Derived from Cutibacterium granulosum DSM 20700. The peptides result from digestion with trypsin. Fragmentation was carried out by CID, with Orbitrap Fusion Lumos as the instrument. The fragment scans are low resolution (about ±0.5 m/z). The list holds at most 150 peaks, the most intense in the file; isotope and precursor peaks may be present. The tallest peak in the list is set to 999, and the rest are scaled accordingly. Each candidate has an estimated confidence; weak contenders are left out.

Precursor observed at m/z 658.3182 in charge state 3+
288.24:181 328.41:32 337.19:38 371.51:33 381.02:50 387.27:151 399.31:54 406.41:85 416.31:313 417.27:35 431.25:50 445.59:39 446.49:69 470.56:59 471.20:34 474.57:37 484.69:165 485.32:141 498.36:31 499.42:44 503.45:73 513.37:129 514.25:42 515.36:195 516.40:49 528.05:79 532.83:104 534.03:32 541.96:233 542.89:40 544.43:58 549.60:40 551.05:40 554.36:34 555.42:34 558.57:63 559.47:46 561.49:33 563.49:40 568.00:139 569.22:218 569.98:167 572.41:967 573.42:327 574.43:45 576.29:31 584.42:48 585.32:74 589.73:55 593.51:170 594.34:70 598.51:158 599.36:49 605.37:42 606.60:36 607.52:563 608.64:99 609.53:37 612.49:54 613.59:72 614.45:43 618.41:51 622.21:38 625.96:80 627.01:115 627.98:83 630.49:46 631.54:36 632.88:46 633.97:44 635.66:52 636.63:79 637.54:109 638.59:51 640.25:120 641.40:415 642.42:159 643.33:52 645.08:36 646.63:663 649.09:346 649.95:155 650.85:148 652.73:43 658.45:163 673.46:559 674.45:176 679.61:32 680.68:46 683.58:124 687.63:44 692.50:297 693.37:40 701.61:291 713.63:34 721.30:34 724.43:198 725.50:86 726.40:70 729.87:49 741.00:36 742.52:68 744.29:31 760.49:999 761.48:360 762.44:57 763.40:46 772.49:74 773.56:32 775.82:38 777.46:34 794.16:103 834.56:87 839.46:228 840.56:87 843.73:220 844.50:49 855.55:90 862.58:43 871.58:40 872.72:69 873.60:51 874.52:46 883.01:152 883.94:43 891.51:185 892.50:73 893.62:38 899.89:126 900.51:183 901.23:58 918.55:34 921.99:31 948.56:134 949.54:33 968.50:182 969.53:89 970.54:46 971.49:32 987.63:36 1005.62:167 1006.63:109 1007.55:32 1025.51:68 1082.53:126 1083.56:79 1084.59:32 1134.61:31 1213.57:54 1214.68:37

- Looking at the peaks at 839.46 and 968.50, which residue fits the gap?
  Subtraction gives 129.04, which matches the residue mass of glutamate (E) (129.04).

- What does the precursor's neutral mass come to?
  The value is 1971.933 Da, the product of (m/z − 1.00728) and 3.

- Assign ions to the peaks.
  288.24 y2 +LR
387.27 y3 +V
515.36 y4 +Q
572.41 y5 +G
673.46 y6 +T
760.49 y7 +S
891.51 y8 +M
948.56 y9 +G
1005.62 y10 +G
1134.61 y11 +E
568.00 y11²⁺
839.46 b8
968.50 b9 +E
484.69 b9²⁺
1025.51 b10 +G
513.37 b10²⁺
1082.53 b11 +G
541.96 b11²⁺
1213.57 b12 +M
607.52 b12²⁺
701.61 b14²⁺ +ST
794.16 b16²⁺ +GQ
843.73 b17²⁺ +V
899.89 b18²⁺ +L
742.52 y7-H2O
532.83 b11-H2O²⁺
598.51 b12-H2O²⁺
692.50 b14-H2O²⁺
834.56 b17-H2O²⁺
516.40 y4+i
573.42 y5+i
674.45 y6+i
840.56 b8+i
892.50 y8+i
949.54 y9+i
969.53 b9+i
1006.63 y10+i
1083.56 b11+i
1214.68 b12+i

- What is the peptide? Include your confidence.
    LSNHC(+57.02)GGIEGGMSTGQVLR (99%)

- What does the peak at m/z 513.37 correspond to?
  m/z 513.37 = b10²⁺; the first 10 residues (LSNHCGGIEG), charge 2+.

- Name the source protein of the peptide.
  Chorismate synthase (aroC, U1FFX5), residues 297 to 315.

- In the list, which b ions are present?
  b8, b9, b10, b11, b12, b14, b16, b17 and b18.